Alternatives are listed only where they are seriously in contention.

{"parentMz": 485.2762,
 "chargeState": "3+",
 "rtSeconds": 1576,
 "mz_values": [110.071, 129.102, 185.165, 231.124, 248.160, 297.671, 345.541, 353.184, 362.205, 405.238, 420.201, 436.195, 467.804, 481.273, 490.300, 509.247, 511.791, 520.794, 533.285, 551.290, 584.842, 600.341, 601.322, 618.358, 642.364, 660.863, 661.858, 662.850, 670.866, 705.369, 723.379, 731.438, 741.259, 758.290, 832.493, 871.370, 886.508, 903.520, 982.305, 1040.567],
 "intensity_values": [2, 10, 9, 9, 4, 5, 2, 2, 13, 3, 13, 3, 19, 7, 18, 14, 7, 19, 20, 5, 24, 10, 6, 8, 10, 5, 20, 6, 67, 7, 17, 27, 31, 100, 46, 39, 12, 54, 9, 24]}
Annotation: 248.160: y2 +TK, 362.205: y3 +N, 490.300: y4 +K, 618.358: y5 +Q, 731.438: y6 +L, 832.493: y7 +T, 903.520: y8 +A, 1040.567: y9 +H, 520.794: y9^2, 584.842: y10^2 +K, 642.364: y11^2 +D, 670.866: y12^2 +G, 551.290: b5, 723.379: b7 +AT, 129.102: y1-H2O, 600.341: y5-H2O, 601.322: y5-NH3, 886.508: y8-NH3, 511.791: y9-H2O^2, 661.858: y12-H2O^2, 533.285: b5-H2O, 705.369: b7-H2O, 353.184: b7-H2O^2, 110.071: H immonium
Sequence: LGDKHATLQKNTK
Est. probability: 0.99
Molecular formula: C62H108N20O20 | Precursor error: +1.3 ppm | Share of listed intensity explained: 61% | Bond coverage: 11 of 12 | From protein: Transcription intermediary factor 1-beta (Trim28, Q62318) | Residues: 264-276 | Taxon: Mus musculus | Observed mass: 1452.807 Da

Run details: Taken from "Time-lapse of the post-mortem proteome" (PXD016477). Sample species: Mus musculus. This study follows the proteome of the mouse mandible (dentary) through post-mortem time to see which cellular pathways persist or change after death. Dentaries from adult male mice kept at 21 °C after death were collected at 1, 3, 6, 24, 96, 168 and 720 h post-mortem, with three or four dentaries per time point, and compared by label-free spectral counting. Sample conditions: strain: CBB6F1; material: mandible (dentary); genotype: wild type; treatment: post-mortem at 21 °C; time: 24 h post-mortem. Digestion of the proteins employed trypsin. Mass spectrometer: Q Exactive.